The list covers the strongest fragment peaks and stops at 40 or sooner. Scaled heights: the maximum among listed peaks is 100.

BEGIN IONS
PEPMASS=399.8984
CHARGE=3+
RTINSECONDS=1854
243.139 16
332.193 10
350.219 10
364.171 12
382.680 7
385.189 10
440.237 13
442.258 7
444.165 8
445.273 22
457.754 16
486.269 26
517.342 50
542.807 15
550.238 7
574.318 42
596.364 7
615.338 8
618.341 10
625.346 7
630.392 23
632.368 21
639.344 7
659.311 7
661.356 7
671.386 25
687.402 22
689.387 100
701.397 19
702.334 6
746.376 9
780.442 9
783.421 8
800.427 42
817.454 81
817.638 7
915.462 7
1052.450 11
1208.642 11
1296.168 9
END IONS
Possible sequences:
- ILGPQGN(deam)TIKR [99%]
Modifications: deamidation on N7; Explained intensity: 52%; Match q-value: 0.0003; Protein: KH domain-containing, RNA-binding, signal transduction-associated protein 1 (KHDRBS1, Q07666); Location: 176-186; Organism: Homo sapiens
Matched peaks: {"457.754": "y8++", "486.269": "y9++", "517.342": "y4+", "542.807": "y10++", "615.338": "y5-NH3+", "632.368": "y5+", "671.386": "y6-H2O+", "689.387": "y6+", "800.427": "y7-NH3+", "817.454": "y7+"}

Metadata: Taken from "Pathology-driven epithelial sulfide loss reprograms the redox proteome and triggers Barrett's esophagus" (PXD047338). The sample originates from Homo sapiens. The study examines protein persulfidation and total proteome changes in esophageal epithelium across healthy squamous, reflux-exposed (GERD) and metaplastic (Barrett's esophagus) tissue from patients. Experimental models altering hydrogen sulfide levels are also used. Digestion protease: trypsin. Tandem mass spectra were obtained on timsTOF Pro 2.